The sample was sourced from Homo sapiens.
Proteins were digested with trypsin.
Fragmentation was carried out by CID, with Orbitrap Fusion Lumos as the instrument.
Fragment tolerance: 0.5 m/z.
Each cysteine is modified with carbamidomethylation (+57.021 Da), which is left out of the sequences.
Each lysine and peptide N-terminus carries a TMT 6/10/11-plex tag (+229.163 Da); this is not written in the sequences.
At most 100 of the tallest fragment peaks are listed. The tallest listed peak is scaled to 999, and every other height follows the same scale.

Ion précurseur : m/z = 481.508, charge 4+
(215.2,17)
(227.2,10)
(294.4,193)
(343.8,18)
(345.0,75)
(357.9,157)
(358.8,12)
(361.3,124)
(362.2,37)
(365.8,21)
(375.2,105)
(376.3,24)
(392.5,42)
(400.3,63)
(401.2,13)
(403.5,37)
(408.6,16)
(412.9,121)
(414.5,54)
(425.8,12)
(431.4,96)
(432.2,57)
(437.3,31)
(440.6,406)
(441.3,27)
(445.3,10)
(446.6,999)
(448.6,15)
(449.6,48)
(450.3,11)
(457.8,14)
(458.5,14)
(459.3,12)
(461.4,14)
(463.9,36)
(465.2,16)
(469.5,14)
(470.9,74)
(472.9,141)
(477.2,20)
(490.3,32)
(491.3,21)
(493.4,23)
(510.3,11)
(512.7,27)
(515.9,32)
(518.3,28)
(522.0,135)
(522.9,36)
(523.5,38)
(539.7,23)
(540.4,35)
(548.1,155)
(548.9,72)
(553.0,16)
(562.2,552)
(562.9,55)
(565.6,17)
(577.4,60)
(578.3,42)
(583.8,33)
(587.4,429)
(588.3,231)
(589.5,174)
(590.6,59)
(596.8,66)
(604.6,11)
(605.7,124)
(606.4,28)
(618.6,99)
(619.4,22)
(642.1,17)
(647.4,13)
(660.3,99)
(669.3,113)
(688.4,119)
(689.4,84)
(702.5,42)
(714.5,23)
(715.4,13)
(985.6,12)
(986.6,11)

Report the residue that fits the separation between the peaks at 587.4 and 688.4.
The gap amounts to 101.0; the matching residue is threonine (T) at residue mass 101.0.

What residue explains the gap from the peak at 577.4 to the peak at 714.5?
Observed 137.1, residue mass 137.1, matched to histidine (H).

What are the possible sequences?
FAEHLSAHITPEWR - 0.99

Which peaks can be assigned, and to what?
* 446.6 = b10+++
* 562.2 = b8++
* 587.4 = y4+
* 440.6 = b10-H2O+++
* 294.4 = y4++
* 357.9 = b4++
* 522.0 = b12+++
* 361.3 = y2+
* 605.7 = y10++
* 412.9 = b9+++
* 688.4 = y5+
* 669.3 = b10++
* 375.2 = b8+++
* 618.6 = b9++
* 660.3 = b10-H2O++ or b10-NH3++
* 577.4 = b3+
* 362.2 = y2+ 13C
* 490.3 = y3+
* 493.4 = b7++
* 714.5 = b4+
* 715.4 = b4+ 13C

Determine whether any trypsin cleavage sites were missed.
None were missed.

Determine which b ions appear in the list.
b3, b4, b7, b8, b9, b10 and b12.

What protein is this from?
Solute carrier family 53 member 1 (XPR1, Q9UBH6), residues 3 to 16.

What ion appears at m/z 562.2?
The signal at m/z 562.2 corresponds to b8++, namely the first 8 residues (FAEHLSAH), charge 2+.